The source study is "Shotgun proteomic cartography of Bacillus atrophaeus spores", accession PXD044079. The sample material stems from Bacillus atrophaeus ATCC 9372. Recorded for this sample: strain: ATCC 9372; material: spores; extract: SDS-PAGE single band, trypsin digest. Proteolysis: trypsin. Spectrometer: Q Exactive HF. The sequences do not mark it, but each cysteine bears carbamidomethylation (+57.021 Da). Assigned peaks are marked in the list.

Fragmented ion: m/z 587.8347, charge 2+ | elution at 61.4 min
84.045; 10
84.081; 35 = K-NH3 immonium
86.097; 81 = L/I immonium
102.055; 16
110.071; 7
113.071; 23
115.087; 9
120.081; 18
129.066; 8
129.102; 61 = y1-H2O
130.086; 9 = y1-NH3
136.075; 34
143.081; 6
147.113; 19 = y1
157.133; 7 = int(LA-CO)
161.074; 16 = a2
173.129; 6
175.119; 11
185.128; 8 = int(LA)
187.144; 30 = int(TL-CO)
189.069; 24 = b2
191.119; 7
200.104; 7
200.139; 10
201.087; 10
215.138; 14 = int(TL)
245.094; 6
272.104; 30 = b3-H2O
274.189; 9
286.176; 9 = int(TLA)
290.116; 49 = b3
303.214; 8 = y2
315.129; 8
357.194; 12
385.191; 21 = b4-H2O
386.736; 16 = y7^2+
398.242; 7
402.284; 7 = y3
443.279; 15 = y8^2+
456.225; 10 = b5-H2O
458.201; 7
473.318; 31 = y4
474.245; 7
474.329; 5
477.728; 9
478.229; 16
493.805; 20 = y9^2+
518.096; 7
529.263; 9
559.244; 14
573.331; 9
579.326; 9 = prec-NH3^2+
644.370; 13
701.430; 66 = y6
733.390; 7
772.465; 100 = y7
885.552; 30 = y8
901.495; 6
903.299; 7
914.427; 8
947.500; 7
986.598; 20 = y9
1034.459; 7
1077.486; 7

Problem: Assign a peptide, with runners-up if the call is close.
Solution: GMTLAIDAVRK
Confidence: 99%

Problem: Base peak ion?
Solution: m/z 772.465 corresponds to y7, i.e. the last 7 residues (AIDAVRK), charge 1+.